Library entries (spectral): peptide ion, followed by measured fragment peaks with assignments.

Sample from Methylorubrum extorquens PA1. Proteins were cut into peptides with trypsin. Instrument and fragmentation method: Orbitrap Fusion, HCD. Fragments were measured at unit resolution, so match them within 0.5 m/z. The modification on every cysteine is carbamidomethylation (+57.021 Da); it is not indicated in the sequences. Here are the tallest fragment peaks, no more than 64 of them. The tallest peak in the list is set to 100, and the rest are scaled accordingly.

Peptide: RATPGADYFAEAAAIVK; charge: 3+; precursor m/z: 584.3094
979.54:16 <b9>
834.39:12
833.48:46
832.47:58 <b8>
808.00:16
773.54:28
772.47:28 <y8>
746.89:21
725.91:13
702.44:25 <y7 M+1>
701.57:60 <y7>
693.46:16
671.55:13
670.39:44 <b7 M+1>
669.30:100 <b7>
642.53:12
625.61:22
613.75:13
612.43:36
598.72:17
582.31:12
573.39:17 <y6 M+1>
572.40:38 <y6>
571.33:13
561.31:13
556.40:12
555.62:14
554.32:16 <b6>
543.08:17
539.80:16
528.13:18
527.14:16
520.07:25
517.85:18
513.19:15
499.37:19
493.81:14
492.97:12
490.42:19 <b9²⁺>
486.94:17
475.00:31
460.95:16
442.32:17
410.16:18
402.95:15
382.13:14
359.26:13 <y3>
335.30:16 <b7²⁺>
329.08:15 <b3>
327.22:16
320.07:14
284.07:12
254.11:13
215.17:13
201.15:19
187.12:23
169.13:14
158.94:15
155.11:13
147.07:14 <y1>
136.07:98 <Imm-Y>
130.11:14
129.20:22 <a1 or y1-H2O>
120.21:89 <Imm-F>
How sure: 0.99

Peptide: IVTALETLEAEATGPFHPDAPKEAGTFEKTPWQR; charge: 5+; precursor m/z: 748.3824
1199.47:33
1150.32:59
1126.97:25
1109.16:23
1047.87:28 <y18²⁺>
1037.97:31 <y28³⁺>
1004.29:25 <y27³⁺>
980.55:51
979.75:93 <y17²⁺>
967.60:32
966.81:65 <y26³⁺>
944.76:26
939.93:58 <b18²⁺>
923.63:55 <y25³⁺>
901.12:22
900.23:46
898.51:26
883.63:49
876.87:28
873.57:25 <y15²⁺>
857.64:25
856.76:80
851.00:47
838.43:36
834.55:51
833.25:36 <y22³⁺>
830.65:63 <b24³⁺>
817.52:33
816.37:44
800.12:59
799.47:57 <y21³⁺>
780.80:32
761.87:30
744.49:23
743.31:32
735.67:22
717.84:23
700.20:26
699.17:56 <y18³⁺>
687.71:31
670.61:24
653.78:38
652.36:27
650.39:26
623.99:25
608.58:27
594.69:23
587.62:24
586.46:37 <y4>
568.27:48 <y4-H2O>
520.86:29
493.21:27
472.90:24
471.87:50
427.89:23
345.09:25
344.25:24 <y5²⁺>
314.13:32 <b3>
213.22:41 <b2>
201.10:43
185.20:100 <a2>
175.09:31 <y1>
173.13:43
158.89:25 <Imm-W>
How sure: 0.98

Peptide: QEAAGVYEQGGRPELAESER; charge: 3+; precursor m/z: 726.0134
1252.63:4
1042.57:3
961.08:9
960.30:35 <y18²⁺>
930.52:3 <y8>
925.45:4
924.81:14 <y17²⁺>
889.93:13
889.18:35 <y16²⁺>
861.35:3
860.65:7 <y15²⁺>
811.99:12
811.16:45 <y14²⁺>
729.57:13 <y13²⁺>
721.24:7
720.37:100 <precursor-H2O³⁺>
718.04:6
717.11:3
714.92:4
714.11:4
710.90:3
709.55:3
708.62:3
705.54:4
704.58:6
691.43:4
687.67:3
677.55:16 <y19-H2O³⁺>
676.69:3
668.81:4
667.96:4
666.08:6
665.03:11 <y12²⁺>
662.46:6
659.95:3
659.06:3
656.06:6
648.10:4
646.54:3
628.42:3
627.01:17
623.76:3 <b12²⁺>
618.91:5
600.99:7 <y11²⁺>
590.42:5
582.54:3
539.35:3 <b6-NH3>
518.31:3
511.25:3
440.14:9 <b5-NH3>
410.51:3
391.25:3 <y3>
383.17:4 <b4-NH3>
329.00:3
312.19:9 <b3-NH3>
311.07:3 <b3-H2O>
284.16:4
258.08:5 <b2>
241.08:3
240.06:3 <b2-H2O>
230.16:4 <a2>
200.27:3
183.17:5
175.14:6 <y1>
How sure: 0.99